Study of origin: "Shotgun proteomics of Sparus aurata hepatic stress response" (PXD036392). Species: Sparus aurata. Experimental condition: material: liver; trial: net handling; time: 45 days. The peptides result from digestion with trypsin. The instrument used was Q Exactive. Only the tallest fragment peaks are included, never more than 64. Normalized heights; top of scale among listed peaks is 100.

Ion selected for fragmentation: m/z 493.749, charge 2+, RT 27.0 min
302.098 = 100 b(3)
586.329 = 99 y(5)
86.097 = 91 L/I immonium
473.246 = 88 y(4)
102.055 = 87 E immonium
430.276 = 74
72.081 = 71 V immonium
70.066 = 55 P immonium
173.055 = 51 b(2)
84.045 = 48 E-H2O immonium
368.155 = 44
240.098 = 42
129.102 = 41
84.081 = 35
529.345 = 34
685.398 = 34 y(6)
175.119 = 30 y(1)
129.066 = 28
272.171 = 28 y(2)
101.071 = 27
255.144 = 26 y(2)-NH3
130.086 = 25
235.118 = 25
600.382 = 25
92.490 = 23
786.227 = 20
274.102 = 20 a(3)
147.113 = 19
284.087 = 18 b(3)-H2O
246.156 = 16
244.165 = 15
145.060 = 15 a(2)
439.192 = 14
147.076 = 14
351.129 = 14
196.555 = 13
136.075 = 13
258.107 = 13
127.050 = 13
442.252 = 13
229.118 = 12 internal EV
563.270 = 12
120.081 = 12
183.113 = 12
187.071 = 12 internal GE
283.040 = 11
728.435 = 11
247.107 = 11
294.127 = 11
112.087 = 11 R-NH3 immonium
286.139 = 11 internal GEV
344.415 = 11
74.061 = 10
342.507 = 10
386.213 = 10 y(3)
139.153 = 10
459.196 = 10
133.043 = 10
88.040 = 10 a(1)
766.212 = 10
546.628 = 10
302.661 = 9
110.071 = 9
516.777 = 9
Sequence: DGEVLSNPR
Probability correct: 99%
Could also be: none in contention
Formula: C40H67N13O16
Monoisotopic mass: 985.4829 Da
Explained intensity: 54%
Bonds covered: 7 of 8
Protein's organism: Sparus aurata
Observed mass: 985.483 Da
Probable second peptide in the scan: EQQAVALAR (2+), giving y(2) 246.156, b(2) 258.107, y(4) 430.276, y(5) 529.345, y(6) 600.382, y(7) 728.435